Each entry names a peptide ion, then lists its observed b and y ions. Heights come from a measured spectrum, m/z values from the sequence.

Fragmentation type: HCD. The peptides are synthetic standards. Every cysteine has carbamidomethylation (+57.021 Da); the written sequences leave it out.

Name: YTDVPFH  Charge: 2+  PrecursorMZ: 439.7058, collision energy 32
715.34(15%)(y6)  614.29(14%)(y5)  499.27(18%)(y4)
400.20(100%)(y3)  380.15(6%)(b3)  303.15(16%)(y2)
265.12(8%)(b2)  156.08(83%)(y1)

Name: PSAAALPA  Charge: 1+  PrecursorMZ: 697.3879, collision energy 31
511.29(77%)(b6)  398.20(100%)(b5)  327.17(63%)(b4)
300.19(22%)(y3)  256.13(27%)(b3)  187.11(42%)(y2)

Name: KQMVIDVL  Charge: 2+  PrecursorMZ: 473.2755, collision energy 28
814.45(42%)(b7)  715.38(100%)(b6)  600.35(16%)(b5)
487.27(21%)(b4)  388.20(5%)(b3)  358.19(3%)(b6(2+))
257.16(3%)(b2)  231.17(13%)(y2)  132.10(48%)(y1)

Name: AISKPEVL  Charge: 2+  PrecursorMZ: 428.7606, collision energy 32
785.48(4%)(y7)  725.42(8%)(b7)  672.39(58%)(y6)
626.35(26%)(b6)  585.36(6%)(y5)  457.27(100%)(y4)
272.16(3%)(b3)  231.17(14%)(y2)  185.13(25%)(b2)
132.10(55%)(y1)

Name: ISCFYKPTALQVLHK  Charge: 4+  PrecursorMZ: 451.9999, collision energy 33
1134.70(6%)(y10)  1068.52(14%)(b9)  1006.60(100%)(y9)
997.48(2%)(b8)  909.55(14%)(y8)  808.50(19%)(y7)
802.93(3%)(y13(2+))  799.38(3%)(b6)  737.47(29%)(y6)
722.92(34%)(y12(2+))  671.29(4%)(b5)  649.39(8%)(y11(2+))
624.38(55%)(y5)  567.85(36%)(y10(2+))  564.64(4%)(y14(3+))
535.63(10%)(y13(3+))  534.76(3%)(b9(2+))  508.22(4%)(b4)
503.81(41%)(y9(2+))  496.32(68%)(y4)  455.28(4%)(y8(2+))
433.26(12%)(y11(3+))  404.76(2%)(y7(2+))  397.26(54%)(y3)
369.24(14%)(y6(2+))  361.15(7%)(b3)  336.21(4%)(y9(3+))
312.70(4%)(y5(2+))  284.17(83%)(y2)  248.67(4%)(y4(2+))
201.12(22%)(b2)  199.13(2%)(y3(2+))  147.11(27%)(y1)

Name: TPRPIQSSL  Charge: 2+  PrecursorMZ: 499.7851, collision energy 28
867.47(52%)(b8)  800.46(9%)(y7)  780.44(61%)(b7)
693.40(100%)(b6)  644.36(15%)(y6)  565.35(64%)(b5)
449.26(9%)(y8(2+))  434.24(25%)(b8(2+))  390.72(26%)(b7(2+))
355.21(14%)(b3)  347.21(50%)(b6(2+))  306.17(17%)(y3)
219.13(63%)(y2)  132.10(50%)(y1)

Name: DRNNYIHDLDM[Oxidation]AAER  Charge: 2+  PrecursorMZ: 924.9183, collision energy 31
1256.57(69%)(b10)  1141.54(8%)(b9)  1073.47(8%)(y9)
1028.45(85%)(b8)  913.43(15%)(b7)  867.40(100%)(y14(2+))
821.38(46%)(y7)  776.37(15%)(b6)  628.79(8%)(b10(2+))
593.27(54%)(y5)  446.24(8%)(y4)  272.14(8%)(b2)
175.12(46%)(y1)

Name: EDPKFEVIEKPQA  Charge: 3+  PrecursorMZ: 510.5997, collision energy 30
958.49(2%)(b8)  913.50(4%)(y8)  845.40(45%)(b7)
784.46(23%)(y7)  746.34(99%)(b6)  685.39(75%)(y6)
617.29(51%)(b5)  572.30(81%)(y5)  470.22(37%)(b4)
443.26(32%)(y4)  423.21(2%)(b7(2+))  392.73(3%)(y7(2+))
373.67(8%)(b6(2+))  343.20(22%)(y6(2+))  342.13(2%)(b3)
315.17(100%)(y3)  309.15(4%)(b5(2+))  218.11(3%)(y2)

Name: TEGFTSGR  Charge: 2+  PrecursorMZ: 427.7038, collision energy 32
753.35(10%)(y7)  624.31(100%)(y6)  567.29(12%)(y5)
420.22(23%)(y4)  319.17(10%)(y3)  288.12(7%)(b3)
232.14(3%)(y2)  231.10(22%)(b2)  175.12(5%)(y1)